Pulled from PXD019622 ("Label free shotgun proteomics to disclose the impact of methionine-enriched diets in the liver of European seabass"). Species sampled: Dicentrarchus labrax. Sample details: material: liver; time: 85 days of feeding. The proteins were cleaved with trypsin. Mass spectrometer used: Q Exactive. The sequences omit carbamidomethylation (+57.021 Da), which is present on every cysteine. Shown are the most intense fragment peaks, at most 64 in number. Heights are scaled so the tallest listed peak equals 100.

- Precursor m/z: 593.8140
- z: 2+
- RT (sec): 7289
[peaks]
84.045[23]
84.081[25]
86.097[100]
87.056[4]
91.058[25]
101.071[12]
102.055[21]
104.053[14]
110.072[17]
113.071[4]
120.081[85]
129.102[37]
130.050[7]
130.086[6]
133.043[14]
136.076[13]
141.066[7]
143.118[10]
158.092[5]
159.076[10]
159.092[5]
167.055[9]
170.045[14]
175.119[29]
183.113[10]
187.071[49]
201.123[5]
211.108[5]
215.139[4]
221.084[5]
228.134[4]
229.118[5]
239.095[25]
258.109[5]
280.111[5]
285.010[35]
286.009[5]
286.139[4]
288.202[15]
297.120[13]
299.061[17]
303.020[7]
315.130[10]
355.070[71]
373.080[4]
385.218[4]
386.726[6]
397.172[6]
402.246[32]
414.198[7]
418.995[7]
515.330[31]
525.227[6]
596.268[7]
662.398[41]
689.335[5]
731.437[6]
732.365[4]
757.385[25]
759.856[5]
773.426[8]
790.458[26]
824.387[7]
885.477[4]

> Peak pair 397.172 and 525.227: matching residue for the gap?
The separation is 128.055, consistent with glutamine (Q) at residue mass 128.059.

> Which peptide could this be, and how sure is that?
{"(pyro)-QVGEQFLNIR": "99%"}

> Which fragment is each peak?
a1 at 84.045; Imm-L/I at 86.097; Imm-N at 87.056; Imm-Q at 101.071; Imm-E at 102.055; Imm-F at 120.081; y1-NH3 at 158.092; internal GE-CO at 159.076; y1 at 175.119; a2 at 183.113; internal GE at 187.071; b2 at 211.108; internal LN at 228.134; internal EQ at 258.109; internal VGE at 286.139; y2 at 288.202; internal GEQ-H2O at 297.120; internal GEQ at 315.130; y3-NH3 at 385.218; b4 at 397.172; y3 at 402.246; internal VGEQ at 414.198; y4 at 515.330; b5 at 525.227; y5 at 662.398; y6-NH3 at 773.426; y6 at 790.458

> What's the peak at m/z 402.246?
The ion y3 gives the peak at m/z 402.246; it corresponds to the last 3 residues (NIR), charge 1+.

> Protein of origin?
Ubiquinol-cytochrome c reductase core protein 2b (uqcrc2b, A0A8C4GX92), residues 238 to 247; number of other genes with the same peptide: 1.